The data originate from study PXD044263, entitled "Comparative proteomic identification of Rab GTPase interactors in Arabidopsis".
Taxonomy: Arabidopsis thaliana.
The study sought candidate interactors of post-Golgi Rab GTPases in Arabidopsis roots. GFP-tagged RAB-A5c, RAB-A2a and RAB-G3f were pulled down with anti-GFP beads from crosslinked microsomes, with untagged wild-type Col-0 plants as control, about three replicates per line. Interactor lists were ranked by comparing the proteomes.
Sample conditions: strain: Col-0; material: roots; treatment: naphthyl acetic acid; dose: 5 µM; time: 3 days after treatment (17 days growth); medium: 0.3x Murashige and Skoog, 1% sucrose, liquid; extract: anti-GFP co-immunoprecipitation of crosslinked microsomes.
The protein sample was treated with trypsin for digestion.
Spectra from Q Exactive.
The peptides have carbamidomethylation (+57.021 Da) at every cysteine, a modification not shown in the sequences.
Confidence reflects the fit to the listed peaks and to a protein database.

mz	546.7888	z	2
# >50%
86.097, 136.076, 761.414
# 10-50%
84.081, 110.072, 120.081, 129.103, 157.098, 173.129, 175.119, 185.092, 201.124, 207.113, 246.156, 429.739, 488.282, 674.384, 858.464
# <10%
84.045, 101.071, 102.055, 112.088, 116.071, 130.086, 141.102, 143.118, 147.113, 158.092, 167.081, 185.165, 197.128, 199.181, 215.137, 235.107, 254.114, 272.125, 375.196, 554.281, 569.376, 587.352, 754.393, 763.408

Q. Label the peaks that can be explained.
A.
mz,ion
84.05,imm. E-H2O
86.10,imm. L/I
102.06,imm. E
112.09,imm. R-NH3
136.08,imm. Y
157.10,internal PS-CO
158.09,y1-NH3
167.08,internal PS-H2O
175.12,y1
185.09,internal PS
207.11,a2
235.11,b2
246.16,y2
254.11,internal PSS-H2O
272.13,internal PSS
375.20,y3
429.74,y8^2
488.28,y4
587.35,y5
674.38,y6
761.41,y7
858.46,y8

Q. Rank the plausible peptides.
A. YAPSSVIEAR - confident

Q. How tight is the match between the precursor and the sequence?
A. Calc. m/z 546.7878, error +1.8 ppm.

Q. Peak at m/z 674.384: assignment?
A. It is y6 at m/z 674.384: the last 6 residues (SVIEAR), charge 1+.

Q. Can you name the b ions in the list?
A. b2.